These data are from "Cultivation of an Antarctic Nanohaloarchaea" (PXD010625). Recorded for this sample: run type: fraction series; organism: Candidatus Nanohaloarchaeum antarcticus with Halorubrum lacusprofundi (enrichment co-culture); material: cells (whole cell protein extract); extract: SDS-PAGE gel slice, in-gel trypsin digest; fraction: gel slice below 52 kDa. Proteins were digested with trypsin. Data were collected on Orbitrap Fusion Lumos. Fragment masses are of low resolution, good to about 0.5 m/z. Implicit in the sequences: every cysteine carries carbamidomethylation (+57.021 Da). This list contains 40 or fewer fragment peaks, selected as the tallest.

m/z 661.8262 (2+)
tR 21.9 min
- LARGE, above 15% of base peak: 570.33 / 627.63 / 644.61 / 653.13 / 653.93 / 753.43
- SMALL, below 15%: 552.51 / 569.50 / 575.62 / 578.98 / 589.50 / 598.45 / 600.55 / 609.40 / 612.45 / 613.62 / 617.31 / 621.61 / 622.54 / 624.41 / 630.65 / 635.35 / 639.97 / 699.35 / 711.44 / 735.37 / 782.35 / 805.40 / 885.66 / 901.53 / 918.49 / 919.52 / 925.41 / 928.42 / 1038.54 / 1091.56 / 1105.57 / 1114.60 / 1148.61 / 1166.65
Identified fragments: 624.41 is y5 | 753.43 is y6 | 925.41 is y8 | 1038.54 is y9 | 570.33 is b5 | 699.35 is b6 | 928.42 is b8 | 1091.56 is b9 | 1148.61 is b10 | 735.37 is y6-H2O | 782.35 is b7-H2O | 653.13 is parent-H2O²⁺
Interpretation: QRIGDETQYGR (firm, 99%)
Mods: none
Calculated monoisotopic mass: 1321.6375 Da
Mass error: +0.3 ppm
Bonds covered: 7 of 10
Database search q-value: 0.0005
Precursor neutral mass: 1321.638 Da